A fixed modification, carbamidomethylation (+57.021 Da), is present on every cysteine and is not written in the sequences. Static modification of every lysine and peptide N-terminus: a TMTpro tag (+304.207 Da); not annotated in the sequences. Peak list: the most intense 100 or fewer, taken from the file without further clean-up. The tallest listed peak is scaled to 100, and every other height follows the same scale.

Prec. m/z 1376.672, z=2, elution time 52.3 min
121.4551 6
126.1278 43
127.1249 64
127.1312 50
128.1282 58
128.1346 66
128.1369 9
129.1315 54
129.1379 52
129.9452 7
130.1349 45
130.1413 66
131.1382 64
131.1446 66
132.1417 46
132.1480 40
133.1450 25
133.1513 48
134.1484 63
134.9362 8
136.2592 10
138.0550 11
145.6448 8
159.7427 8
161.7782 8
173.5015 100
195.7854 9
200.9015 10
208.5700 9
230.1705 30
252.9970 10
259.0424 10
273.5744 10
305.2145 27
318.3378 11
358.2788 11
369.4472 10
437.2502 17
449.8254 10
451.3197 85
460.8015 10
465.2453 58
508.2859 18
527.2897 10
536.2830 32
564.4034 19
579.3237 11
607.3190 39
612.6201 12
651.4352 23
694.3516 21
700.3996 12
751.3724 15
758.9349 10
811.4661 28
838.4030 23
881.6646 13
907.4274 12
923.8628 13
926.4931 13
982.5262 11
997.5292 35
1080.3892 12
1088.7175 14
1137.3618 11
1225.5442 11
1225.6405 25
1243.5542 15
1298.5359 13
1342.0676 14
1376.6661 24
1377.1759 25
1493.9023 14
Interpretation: CAASGSSSSGSAAAALDADCSLK
Probability: 99%
Formula: C98[13C]14H188N28[15N]4O43S2; Calculated mass: 2751.3301 Da; Intensity explained: 76%; Bonds covered: 14 of 22
Ions assigned: reporter ion 126.13 | reporter ion 127.12 | reporter ion 127.13 | reporter ion 128.13 | reporter ion 128.13 | reporter ion 128.14 | reporter ion 129.13 | reporter ion 129.14 | reporter ion 130.13 | reporter ion 130.14 | reporter ion 131.14 | reporter ion 131.14 | reporter ion 132.14 | reporter ion 132.15 | reporter ion 133.15 | reporter ion 133.15 | reporter ion 134.15 | tag ion 305.21 | a1 437.25 | y1 451.32 | b1 465.25 | a2 508.29 | b2 536.28 | y2 564.40 | a3 579.32 | b3 607.32 | y3 651.44 | b4 694.35 | b5 751.37 | y4 811.47 | b6 838.40 | b7-H2O 907.43 | y5 926.49 | y6 997.53 | b11-H2O 1225.54 | y8 1225.64 | b11 1243.55 | parent^2 1376.67 | parent^2 iso1 1377.18

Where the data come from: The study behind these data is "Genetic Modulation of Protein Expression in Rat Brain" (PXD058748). Material from Rattus norvegicus was analysed. Experimental condition: material: whole brain. Digestion of the proteins employed trypsin. Acquired on Orbitrap Fusion with HCD.